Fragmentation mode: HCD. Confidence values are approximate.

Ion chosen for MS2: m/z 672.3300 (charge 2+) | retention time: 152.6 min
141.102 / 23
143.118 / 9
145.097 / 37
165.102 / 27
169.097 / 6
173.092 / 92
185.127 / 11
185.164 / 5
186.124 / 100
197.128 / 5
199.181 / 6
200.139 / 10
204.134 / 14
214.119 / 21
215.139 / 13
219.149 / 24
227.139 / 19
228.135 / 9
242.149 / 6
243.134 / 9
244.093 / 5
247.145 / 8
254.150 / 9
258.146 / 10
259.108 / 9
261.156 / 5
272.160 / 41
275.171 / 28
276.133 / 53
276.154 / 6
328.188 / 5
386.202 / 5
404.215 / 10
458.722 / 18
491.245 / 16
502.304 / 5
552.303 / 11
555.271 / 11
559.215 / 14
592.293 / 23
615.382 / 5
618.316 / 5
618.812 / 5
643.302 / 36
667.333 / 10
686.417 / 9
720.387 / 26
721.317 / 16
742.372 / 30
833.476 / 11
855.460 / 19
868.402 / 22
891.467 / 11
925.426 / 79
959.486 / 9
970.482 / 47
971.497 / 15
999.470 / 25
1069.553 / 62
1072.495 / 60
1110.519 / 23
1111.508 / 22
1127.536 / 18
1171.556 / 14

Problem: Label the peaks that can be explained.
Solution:
  204.134 y2 +KG
  275.171 y3 +A
  404.215 y4 +E
  491.245 y5 +S
  592.293 y6 +T
  868.402 y8 +FE
  925.426 y9 +G
  1072.495 y10 +F
  1171.556 y11 +V
  173.092 b2 +TA
  272.160 b3 +V
  186.124 y2-H2O
  258.146 y3-NH3
  386.202 y4-H2O
  254.150 b3-H2O
  145.097 a2

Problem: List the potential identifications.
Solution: TAVFGFETSEAKG - firm, 99%

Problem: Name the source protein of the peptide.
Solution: Major vault protein (MVP, Q14764), residues 601 to 613.